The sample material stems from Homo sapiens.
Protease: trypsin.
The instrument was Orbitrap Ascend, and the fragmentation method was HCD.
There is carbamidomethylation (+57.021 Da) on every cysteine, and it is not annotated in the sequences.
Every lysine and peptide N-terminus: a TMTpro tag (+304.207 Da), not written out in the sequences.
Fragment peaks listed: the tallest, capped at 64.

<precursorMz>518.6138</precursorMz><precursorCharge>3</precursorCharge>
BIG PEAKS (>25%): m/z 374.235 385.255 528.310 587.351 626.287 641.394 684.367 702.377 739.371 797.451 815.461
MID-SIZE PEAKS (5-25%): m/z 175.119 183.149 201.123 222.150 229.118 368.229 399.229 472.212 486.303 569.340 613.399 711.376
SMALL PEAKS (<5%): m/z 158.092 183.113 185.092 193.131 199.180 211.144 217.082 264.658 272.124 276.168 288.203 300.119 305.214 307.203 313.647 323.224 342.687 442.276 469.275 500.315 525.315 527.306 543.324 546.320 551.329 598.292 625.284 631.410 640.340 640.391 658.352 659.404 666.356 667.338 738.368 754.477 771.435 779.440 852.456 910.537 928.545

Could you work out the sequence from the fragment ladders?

Precursor at m/z 518.6138 and 3+, hence neutral mass 1552.820 Da.

y series (read from the C-terminus; start 19.018, water plus a proton):
y1 175.119: +156.101 = R
y2 288.203: +113.084 = L/I
y3 385.255: +97.052 = P
y4 486.303: +101.048 = T
y5 587.351: +101.048 = T
y6 702.377: +115.026 = D
y7 815.461: +113.084 = L/I
y8 928.545: +113.084 = L/I
Last y ion to whole peptide (MH+): 625.28 = unidentified residues

b-ion series, N-terminus onward, starting at 1.007 (a proton):
b1 472.212: +471.205 = S(+79.97) with the terminal +304.21
b3 626.287: +154.075 = a gap (could be G + P, in either order)
b4 739.371: +113.084 = L/I
b5 852.456: +113.085 = L/I

Reading, N- to C-terminus: S[Phospho][154.075 Da]LLDTTPLR (unresolved stretches are given as masses). Any L could be I.

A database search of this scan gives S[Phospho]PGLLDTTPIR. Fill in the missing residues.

PG accounts for the 154.075 gap (calc. 154.074).
The whole peptide comes to 1552.819 Da, against 1552.820 measured.

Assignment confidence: 99%
Peak identities:
158.092 → y(1)-NH3+
175.119 → y(1)+
183.149 → internal-PI-CO
193.131 → y(3)++
201.123 → internal-LD-CO
211.144 → internal-PI
217.082 → internal-DT
229.118 → internal-LD
288.203 → y(2)+
305.214 → intact tag
342.687 → y(6)-H2O++
368.229 → y(3)-NH3+
385.255 → y(3)+
399.229 → y(7)-H2O++
469.275 → y(4)-NH3+
472.212 → b(1)+
486.303 → y(4)+
528.310 → b(3)-H3PO4+
569.340 → y(5)-H2O+
587.351 → y(5)+
598.292 → a(3)+
626.287 → b(3)+
641.394 → b(4)-H3PO4+
684.367 → y(6)-H2O+
702.377 → y(6)+
711.376 → a(4)+
739.371 → b(4)+
754.477 → b(5)-H3PO4+
797.451 → y(7)-H2O+
815.461 → y(7)+
852.456 → b(5)+
910.537 → y(8)-H2O+
928.545 → y(8)+